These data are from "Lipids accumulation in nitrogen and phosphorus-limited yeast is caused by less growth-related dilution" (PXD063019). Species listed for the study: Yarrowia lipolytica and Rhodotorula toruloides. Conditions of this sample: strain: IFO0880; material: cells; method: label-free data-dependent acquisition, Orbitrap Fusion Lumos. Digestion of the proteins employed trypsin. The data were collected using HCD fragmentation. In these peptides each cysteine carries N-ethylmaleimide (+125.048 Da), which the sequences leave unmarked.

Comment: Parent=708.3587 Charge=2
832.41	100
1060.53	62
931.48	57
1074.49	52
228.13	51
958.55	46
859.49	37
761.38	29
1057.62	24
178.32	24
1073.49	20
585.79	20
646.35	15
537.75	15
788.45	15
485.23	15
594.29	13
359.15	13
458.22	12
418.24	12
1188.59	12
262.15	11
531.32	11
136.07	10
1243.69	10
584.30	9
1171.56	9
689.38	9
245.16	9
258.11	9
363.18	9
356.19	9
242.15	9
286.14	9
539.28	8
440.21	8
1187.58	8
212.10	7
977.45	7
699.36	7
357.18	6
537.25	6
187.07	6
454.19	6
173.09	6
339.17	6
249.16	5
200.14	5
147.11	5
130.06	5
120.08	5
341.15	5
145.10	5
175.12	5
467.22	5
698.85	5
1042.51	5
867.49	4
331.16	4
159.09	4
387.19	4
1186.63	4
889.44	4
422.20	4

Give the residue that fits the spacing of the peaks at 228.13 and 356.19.
Taking the difference yields 128.06, in agreement with glutamine (Q), residue mass 128.06.

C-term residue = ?
R = arginine.

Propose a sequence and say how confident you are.
GGLQEVADDLGVSR
Confidence in the match: very high
Other possibilities: none in contention

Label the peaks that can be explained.
y(1) at 175.12 | internal AD at 187.07 | a(3) at 200.14 | b(3) at 228.13 | internal LQ at 242.15 | internal QE at 258.11 | y(2) at 262.15 | internal VAD at 286.14 | b(4)-NH3 at 339.17 | b(4) at 356.19 | internal QEV at 357.18 | y(4) at 418.24 | b(5)-H2O at 467.22 | b(5) at 485.23 | y(5) at 531.32 | b(6) at 584.30 | y(11)-H2O^2+ at 585.79 | y(6) at 646.35 | p-H2O^2+ at 699.36 | y(7) at 761.38 | y(8) at 832.41 | y(9) at 931.48 | y(10)-H2O at 1042.51 | y(10) at 1060.53 | y(11)-NH3 at 1171.56 | y(11) at 1188.59
Probable co-eluting peptide: ATGEVVAVNVISEK (2+, m/z 708.39): y(1) at 147.11 | b(2) at 173.09 | b(4) at 359.15 | y(3) at 363.18 | b(5) at 458.22 | y(6) at 689.38 | y(7) at 788.45 | y(8) at 859.49 | y(9) at 958.55 | y(10) at 1057.62 | y(12) at 1243.69